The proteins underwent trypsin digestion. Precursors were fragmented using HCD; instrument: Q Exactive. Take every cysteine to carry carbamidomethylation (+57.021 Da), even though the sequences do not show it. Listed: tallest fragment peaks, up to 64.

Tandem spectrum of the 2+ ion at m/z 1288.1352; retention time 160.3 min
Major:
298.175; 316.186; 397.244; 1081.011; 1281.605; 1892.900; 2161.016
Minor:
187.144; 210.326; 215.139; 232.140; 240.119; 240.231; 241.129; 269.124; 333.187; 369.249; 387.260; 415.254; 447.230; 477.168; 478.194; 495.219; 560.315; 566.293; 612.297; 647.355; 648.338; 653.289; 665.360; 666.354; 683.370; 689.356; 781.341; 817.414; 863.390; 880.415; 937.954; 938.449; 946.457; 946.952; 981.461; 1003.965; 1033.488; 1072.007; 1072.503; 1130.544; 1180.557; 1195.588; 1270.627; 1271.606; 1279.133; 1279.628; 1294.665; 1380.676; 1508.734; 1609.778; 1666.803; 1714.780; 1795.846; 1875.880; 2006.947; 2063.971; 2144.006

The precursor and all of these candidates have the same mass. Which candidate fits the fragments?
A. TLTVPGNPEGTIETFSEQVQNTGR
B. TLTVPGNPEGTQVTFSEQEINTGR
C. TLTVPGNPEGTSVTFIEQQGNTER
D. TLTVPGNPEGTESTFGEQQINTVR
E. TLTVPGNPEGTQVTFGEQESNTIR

Option B.

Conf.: 99%
Peak assignments: a2 187.144, b2 215.139, y2 232.140, int. PGN 269.124, b3-H2O 298.175, b3 316.186, y3 333.187, a4 387.260, b4-H2O 397.244, b4 415.254, y4 447.230, int. PGNPE 495.219, y5 560.315, int. PEGTQV 612.297, b7-H2O 665.360, b7 683.370, y6 689.356, y7 817.414, y17-H2O^2 937.954, y17-H2O^2 isotope 938.449, y8 946.457, y17^2 946.952, y18^2 1003.965, y9 1033.488, y20-H2O^2 1072.007, y20-NH3^2 1072.503, y20^2 1081.011, y21^2 1130.544, y10 1180.557, b12 1195.588, precursor-H2O^2 1279.133, precursor-NH3^2 1279.628, y11 1281.605, b13 1294.665, y12 1380.676, y13 1508.734, y14 1609.778, y15 1666.803, y16 1795.846, y17-NH3 1875.880, y17 1892.900, y18 2006.947, y19 2063.971, y20 2161.016